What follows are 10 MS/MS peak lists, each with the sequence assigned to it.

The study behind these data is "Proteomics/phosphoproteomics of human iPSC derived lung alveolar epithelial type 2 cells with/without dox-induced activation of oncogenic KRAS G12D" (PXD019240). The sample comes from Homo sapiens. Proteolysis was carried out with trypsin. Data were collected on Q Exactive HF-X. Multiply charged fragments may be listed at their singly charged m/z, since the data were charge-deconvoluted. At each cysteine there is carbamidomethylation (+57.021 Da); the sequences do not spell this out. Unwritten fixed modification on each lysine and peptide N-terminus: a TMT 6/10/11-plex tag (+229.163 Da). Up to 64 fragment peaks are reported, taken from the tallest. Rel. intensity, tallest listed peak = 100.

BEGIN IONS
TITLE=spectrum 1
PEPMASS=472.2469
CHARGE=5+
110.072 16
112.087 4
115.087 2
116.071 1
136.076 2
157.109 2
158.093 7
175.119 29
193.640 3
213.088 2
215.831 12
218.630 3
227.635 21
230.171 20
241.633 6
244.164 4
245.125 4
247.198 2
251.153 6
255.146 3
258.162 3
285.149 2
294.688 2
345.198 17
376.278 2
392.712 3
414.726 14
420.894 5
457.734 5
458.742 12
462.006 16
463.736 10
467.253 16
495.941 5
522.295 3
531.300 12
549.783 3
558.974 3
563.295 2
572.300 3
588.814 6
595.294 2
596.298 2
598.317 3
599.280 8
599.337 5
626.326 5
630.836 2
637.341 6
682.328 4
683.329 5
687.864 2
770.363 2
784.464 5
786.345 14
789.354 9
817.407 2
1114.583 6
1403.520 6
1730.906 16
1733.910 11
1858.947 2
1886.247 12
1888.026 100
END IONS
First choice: DHSDSKDQSDKHDR
Confidence: 0.90
Precursor mass error: +0.2 ppm; Backbone bonds with an ion: 6 of 13; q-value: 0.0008; Protein match: Pre-mRNA-splicing factor 38B (PRPF38B, Q5VTL8); Taxon: Homo sapiens
Assigned peaks: 175.119 y1 | 784.464 y4 | 1114.583 y7 | 345.198 b1 | 241.633 b2++ | 285.149 b3++ | 157.109 y1-H2O | 158.093 y1-NH3 | 1858.947 y12-NH3 | 110.072 imm(H) | 112.087 imm(R-NH3) | 230.171 cleaved tag

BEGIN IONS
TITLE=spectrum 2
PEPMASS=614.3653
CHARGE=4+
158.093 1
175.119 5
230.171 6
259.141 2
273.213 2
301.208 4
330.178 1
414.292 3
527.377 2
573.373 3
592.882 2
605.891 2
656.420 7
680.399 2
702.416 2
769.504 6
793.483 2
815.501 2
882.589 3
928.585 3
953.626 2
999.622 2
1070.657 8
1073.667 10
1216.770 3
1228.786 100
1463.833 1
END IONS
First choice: FVGFIVVSCPLKADSK
Confidence: 0.90
Precursor mass error: -0.2 ppm; Backbone bonds with an ion: 4 of 15; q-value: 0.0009; Protein match: Endoplasmic reticulum transmembrane helix translocase (ATP13A1, Q9HD20); Taxon: Homo sapiens
Assigned peaks: 1216.770 y7 | 1463.833 y9 | 680.399 b4 | 793.483 b5 | 230.171 cleaved tag

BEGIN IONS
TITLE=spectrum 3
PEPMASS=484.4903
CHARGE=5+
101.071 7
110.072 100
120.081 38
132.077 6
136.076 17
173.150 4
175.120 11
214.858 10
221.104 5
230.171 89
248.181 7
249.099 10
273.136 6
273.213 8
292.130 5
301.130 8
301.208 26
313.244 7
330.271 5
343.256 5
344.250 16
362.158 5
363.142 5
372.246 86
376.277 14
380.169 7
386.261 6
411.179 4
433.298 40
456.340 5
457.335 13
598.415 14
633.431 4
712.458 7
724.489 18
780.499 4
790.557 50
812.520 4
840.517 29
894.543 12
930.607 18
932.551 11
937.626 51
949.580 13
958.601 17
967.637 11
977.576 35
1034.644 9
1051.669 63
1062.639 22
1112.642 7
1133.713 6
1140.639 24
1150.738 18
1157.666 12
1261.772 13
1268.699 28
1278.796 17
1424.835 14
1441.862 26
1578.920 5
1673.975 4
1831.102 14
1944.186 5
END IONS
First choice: AALLNQHYQVNFKGK
Confidence: 0.99
Precursor mass error: -0.0 ppm; Backbone bonds with an ion: 13 of 14; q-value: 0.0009; Protein match: Bifunctional glutamate/proline--tRNA ligase (EPRS1, P07814); Taxon: Homo sapiens
Assigned peaks: 376.277 y1 | 433.298 y2 | 790.557 y3 | 937.626 y4 | 1051.669 y5 | 1150.738 y6 | 1278.796 y7 | 1441.862 y8 | 1578.920 y9 | 301.208 b1 | 372.246 b2 | 598.415 b4 | 712.458 b5 | 840.517 b6 | 977.576 b7 | 1140.639 b8 | 1268.699 b9 | 1034.644 y5-NH3 | 1133.713 y6-NH3 | 1261.772 y7-NH3 | 1424.835 y8-NH3 | 273.213 a1 | 344.250 a2 | 457.335 a3 | 812.520 a6 | 949.580 a7 | 1112.642 a8 | 273.136 internal HY-CO | 292.130 internal YQ | 301.130 internal HY | 380.169 internal NQH | 101.071 imm(Q) | 110.072 imm(H) | 120.081 imm(F) | 136.076 imm(Y) | 230.171 cleaved tag

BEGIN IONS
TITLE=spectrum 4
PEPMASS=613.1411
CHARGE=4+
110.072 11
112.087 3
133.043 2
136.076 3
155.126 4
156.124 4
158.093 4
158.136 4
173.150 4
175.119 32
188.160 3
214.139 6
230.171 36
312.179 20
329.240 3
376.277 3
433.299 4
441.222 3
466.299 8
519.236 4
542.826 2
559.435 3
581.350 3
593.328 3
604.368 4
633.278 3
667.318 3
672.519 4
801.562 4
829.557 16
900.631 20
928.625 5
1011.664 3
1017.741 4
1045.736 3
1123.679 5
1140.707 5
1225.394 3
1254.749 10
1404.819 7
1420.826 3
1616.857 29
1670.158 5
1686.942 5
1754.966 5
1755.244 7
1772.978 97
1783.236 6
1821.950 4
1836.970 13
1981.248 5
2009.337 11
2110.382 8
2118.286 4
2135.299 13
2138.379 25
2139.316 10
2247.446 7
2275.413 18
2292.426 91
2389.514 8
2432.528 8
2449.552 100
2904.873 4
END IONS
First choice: TKKPAVKLPEEHR
Confidence: 0.99
Precursor mass error: +0.0 ppm; Backbone bonds with an ion: 6 of 12; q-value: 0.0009; Protein match: Ubiquitin carboxyl-terminal hydrolase 8 (USP8, P40818); Taxon: Homo sapiens
Assigned peaks: 175.119 y1 | 312.179 y2 | 441.222 y3 | 667.318 y5 | 1404.819 y10 | 1045.736 b3 | 1670.158 b7 | 1783.236 b8 | 2009.337 b10 | 2138.379 b11 | 158.093 y1-NH3 | 1017.741 a3 | 1755.244 a8 | 2110.382 a11 | 2449.552 precursor | 110.072 imm(H) | 112.087 imm(R-NH3) | 230.171 cleaved tag

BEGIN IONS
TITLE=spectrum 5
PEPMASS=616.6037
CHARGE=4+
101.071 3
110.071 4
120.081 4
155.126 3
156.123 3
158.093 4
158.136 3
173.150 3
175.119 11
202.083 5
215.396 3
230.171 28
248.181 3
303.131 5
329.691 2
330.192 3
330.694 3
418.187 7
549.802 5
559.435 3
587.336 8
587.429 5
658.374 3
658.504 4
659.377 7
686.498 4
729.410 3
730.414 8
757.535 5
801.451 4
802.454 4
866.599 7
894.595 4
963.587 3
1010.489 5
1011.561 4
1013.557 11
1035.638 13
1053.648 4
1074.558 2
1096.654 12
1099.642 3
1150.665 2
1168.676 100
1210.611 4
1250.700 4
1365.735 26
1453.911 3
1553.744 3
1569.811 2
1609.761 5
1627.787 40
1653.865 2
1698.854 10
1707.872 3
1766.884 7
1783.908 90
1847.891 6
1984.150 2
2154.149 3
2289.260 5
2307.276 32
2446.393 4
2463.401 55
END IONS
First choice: KVAHSDKPGSTSTASFR
Confidence: 0.90
Precursor mass error: +0.3 ppm; Backbone bonds with an ion: 8 of 16; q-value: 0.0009; Protein match: Vesicle-associated membrane protein-associated protein A (VAPA, Q9P0L0); Taxon: Homo sapiens
Assigned peaks: 175.119 y1 | 1010.489 y10 | 1569.811 y13 | 587.429 b1 | 686.498 b2 | 757.535 b3 | 894.595 b4 | 1096.654 b6 | 1453.911 b7 | 1984.150 b13 | 158.093 y1-NH3 | 559.435 a1 | 658.504 a2 | 866.599 a4 | 2463.401 precursor | 110.071 imm(H) | 120.081 imm(F) | 230.171 cleaved tag

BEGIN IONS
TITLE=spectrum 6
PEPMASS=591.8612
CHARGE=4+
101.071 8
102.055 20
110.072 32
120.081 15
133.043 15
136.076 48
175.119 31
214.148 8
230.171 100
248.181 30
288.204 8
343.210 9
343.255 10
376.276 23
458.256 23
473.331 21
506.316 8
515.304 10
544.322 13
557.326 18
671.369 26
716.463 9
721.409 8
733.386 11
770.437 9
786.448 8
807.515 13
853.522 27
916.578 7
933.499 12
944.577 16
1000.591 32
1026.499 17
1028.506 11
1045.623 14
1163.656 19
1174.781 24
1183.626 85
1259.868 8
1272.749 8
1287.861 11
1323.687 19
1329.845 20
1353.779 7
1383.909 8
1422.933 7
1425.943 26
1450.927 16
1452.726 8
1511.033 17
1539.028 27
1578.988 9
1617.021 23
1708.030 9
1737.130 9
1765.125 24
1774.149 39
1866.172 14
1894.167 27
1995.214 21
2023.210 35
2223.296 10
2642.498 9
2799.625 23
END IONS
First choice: KKTELYQELGLQAR
Confidence: 0.90
Precursor mass error: +0.5 ppm; Backbone bonds with an ion: 7 of 13; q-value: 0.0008; Protein match: Magnesium transporter MRS2 homolog, mitochondrial (MRS2, Q9HD23); Taxon: Homo sapiens
Assigned peaks: 175.119 y1 | 544.322 y5 | 786.448 y7 | 1174.781 b4 | 1287.861 b5 | 1450.927 b6 | 1578.988 b7 | 1708.030 b8 | 1259.868 a5 | 1422.933 a6 | 101.071 imm(Q) | 102.055 imm(E) | 136.076 imm(Y) | 230.171 cleaved tag

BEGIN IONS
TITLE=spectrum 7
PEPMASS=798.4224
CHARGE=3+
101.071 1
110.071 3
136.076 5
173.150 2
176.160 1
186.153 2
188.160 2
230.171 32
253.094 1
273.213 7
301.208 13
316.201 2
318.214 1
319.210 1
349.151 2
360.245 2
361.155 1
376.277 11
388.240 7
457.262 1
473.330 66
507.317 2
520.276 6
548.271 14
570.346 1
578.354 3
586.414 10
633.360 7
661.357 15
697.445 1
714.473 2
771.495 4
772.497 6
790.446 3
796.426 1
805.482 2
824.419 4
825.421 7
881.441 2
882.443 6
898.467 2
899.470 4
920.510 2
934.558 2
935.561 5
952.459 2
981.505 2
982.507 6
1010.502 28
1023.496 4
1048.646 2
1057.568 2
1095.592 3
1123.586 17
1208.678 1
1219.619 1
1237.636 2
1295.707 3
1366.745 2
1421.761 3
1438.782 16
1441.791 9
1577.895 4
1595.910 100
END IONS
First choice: TSQDYQALTVHDNLAMK
Confidence: 0.90
Precursor mass error: -0.4 ppm; Backbone bonds with an ion: 9 of 16; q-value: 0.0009; Protein match: Condensin complex subunit 3 (NCAPG, Q9BPX3); Taxon: Homo sapiens
Assigned peaks: 376.277 y1 | 507.317 y2 | 578.354 y3 | 805.482 y5 | 920.510 y6 | 1057.568 y7 | 952.459 b6 | 1023.496 b7 | 1237.636 b9 | 1219.619 b9-H2O | 101.071 imm(Q) | 110.071 imm(H) | 136.076 imm(Y) | 230.171 cleaved tag

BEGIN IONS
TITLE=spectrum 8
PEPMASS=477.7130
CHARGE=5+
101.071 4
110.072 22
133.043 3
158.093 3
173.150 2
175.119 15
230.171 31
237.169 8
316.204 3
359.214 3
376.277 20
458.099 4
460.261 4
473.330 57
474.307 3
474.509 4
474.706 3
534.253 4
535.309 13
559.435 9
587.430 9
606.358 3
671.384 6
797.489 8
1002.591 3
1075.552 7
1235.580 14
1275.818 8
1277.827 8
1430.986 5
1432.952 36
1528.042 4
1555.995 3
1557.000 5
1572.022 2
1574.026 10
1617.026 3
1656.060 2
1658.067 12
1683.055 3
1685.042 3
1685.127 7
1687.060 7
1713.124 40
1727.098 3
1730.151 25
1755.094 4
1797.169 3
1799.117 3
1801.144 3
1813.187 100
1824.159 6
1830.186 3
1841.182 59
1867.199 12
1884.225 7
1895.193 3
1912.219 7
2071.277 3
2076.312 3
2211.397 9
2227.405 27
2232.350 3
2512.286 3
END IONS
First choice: KPKKEANQAPK
Confidence: 0.99
Precursor mass error: -0.1 ppm; Backbone bonds with an ion: 6 of 10; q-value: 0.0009; Protein match: Leucine-rich repeat-containing protein 59 (LRRC59, Q96AG4); Taxon: Homo sapiens
Assigned peaks: 376.277 y1 | 473.330 y2 | 237.169 y2++ | 587.430 b1 | 1528.042 b5 | 1713.124 b7 | 1841.182 b8 | 1912.219 b9 | 1683.055 y9-H2O | 1824.159 b8-NH3 | 1895.193 b9-NH3 | 559.435 a1 | 1685.127 a7 | 1813.187 a8 | 1884.225 a9 | 474.307 precursor-NH3^5 | 101.071 imm(Q) | 230.171 cleaved tag | 474.509 precursor-NH3^5 isotope | 474.706 precursor-NH3^5 2nd isotope

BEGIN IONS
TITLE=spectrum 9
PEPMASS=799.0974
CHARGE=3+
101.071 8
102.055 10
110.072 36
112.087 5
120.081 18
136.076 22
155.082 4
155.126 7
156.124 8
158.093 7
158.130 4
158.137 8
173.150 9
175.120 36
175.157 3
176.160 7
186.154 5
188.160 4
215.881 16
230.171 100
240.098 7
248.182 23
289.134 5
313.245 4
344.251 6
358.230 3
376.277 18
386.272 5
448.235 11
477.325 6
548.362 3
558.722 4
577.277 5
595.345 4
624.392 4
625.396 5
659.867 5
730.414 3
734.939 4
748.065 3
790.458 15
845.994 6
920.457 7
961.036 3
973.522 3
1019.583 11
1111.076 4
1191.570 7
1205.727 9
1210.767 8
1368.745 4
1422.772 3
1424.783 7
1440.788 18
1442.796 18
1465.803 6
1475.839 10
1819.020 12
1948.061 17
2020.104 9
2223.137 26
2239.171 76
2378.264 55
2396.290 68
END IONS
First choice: RQGKFEAAETLEEAAMR
Confidence: 0.90
Precursor mass error: -1.1 ppm; Backbone bonds with an ion: 6 of 16; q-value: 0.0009; Protein match: Kinesin light chain 1 (KLC1, Q07866); Taxon: Homo sapiens
Assigned peaks: 175.120 y1 | 448.235 y4 | 577.277 y5 | 920.457 y8 | 1191.570 y11 | 386.272 b1 | 1475.839 b9 | 1819.020 b12 | 1948.061 b13 | 158.093 y1-NH3 | 289.134 y2-NH3 | 101.071 imm(Q) | 102.055 imm(E) | 112.087 imm(R-NH3) | 120.081 imm(F) | 230.171 cleaved tag

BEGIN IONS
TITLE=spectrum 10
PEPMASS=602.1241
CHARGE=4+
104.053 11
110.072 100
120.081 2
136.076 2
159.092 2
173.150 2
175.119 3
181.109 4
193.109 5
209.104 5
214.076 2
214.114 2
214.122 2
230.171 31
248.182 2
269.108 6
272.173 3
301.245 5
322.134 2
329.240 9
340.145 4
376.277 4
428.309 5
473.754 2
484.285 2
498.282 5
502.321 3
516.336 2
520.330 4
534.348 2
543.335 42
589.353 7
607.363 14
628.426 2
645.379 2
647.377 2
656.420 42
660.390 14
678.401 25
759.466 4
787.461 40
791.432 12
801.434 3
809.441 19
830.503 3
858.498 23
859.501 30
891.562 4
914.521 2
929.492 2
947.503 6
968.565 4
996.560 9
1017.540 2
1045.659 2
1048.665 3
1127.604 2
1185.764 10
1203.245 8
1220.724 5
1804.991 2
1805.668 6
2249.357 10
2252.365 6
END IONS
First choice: AIKTVVDLSEVYKPR
Confidence: 0.90
Precursor mass error: +0.4 ppm; Backbone bonds with an ion: 4 of 14; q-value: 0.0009; Protein match: Coiled-coil domain-containing protein 93 (CCDC93, Q567U6); Taxon: Homo sapiens
Assigned peaks: 175.119 y1 | 272.173 y2 | 891.562 y5 | 1220.724 y8 | 1185.764 b7 | 1203.245 precursor++ | 136.076 imm(Y) | 230.171 cleaved tag